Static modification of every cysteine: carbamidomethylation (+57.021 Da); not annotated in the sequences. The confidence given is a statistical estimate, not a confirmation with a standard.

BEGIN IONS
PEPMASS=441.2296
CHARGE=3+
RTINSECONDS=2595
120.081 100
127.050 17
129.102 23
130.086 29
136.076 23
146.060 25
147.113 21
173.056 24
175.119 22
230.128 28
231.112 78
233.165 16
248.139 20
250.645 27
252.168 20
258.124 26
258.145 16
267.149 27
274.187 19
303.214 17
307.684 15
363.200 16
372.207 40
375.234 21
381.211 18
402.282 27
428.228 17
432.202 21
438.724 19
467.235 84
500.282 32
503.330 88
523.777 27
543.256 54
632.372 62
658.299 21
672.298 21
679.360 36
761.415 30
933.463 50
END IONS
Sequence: QFLGDEETVRK, probability 0.99
Calculated monoisotopic mass: 1320.6674 Da; Precursor error: -0.3 ppm; Share of listed intensity explained: 65%; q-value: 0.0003; Protein match: Phosphoglycerate mutase 1 (PGAM1, Q3SZ62); Position in protein: 231-241; Neutral mass: 1320.667 Da; Termini: one end was not made by the enzyme
Fragment ions: 120.081 imm(F), 129.102 y1-H2O, 130.086 y1-NH3, 147.113 y1, 173.056 internal GD, 248.139 a2, 252.168 y4^2, 258.124 b2-H2O, 303.214 y2, 307.684 y5-H2O^2, 372.207 y6-H2O^2, 381.211 y6^2, 402.282 y3, 428.228 b4-H2O, 438.724 y7^2, 467.235 y8^2, 503.330 y4, 523.777 y9^2, 543.256 b5-H2O, 632.372 y5, 672.298 b6-H2O, 761.415 y6, 933.463 y8

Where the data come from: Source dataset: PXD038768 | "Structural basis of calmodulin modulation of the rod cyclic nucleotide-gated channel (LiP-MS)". The specimen is from Bos taurus. Proteolysis was carried out with trypsin. Instrument: Orbitrap Exploris 480; fragmentation: HCD.